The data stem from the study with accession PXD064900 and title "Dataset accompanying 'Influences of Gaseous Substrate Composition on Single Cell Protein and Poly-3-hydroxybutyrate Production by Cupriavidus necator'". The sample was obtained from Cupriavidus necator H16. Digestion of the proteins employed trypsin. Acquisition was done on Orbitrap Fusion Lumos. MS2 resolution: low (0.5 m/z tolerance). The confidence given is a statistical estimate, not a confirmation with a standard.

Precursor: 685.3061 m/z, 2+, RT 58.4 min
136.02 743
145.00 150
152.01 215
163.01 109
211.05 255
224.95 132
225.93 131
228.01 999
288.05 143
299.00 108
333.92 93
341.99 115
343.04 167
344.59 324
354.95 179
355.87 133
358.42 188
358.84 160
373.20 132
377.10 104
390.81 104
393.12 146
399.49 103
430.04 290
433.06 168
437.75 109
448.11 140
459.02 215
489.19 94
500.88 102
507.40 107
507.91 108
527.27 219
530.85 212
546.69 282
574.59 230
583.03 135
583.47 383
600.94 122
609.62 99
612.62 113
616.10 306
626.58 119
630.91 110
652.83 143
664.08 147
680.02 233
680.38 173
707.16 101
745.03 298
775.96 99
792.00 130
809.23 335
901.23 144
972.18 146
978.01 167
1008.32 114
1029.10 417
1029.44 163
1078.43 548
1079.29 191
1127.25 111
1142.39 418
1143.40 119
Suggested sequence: VQLGYEGDDM(ox)AR (very high, 99%)
Calculated mass: 1368.5980 Da | Explained intensity: 30% | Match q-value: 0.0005 | Organism: Cupriavidus necator | Neutral mass: 1368.598 Da | Order not shown by the fragments: V1-Q2, G7-D9, M10-R12
Peaks accounted for:
- 393.12: y3
- 680.02: y6
- 809.23: y7
- 972.18: y8
- 1029.10: y9
- 1142.39: y10
- 228.01: b2
- 211.05: b2-17
- 136.02: Y immonium
- 1143.40: y10 M+1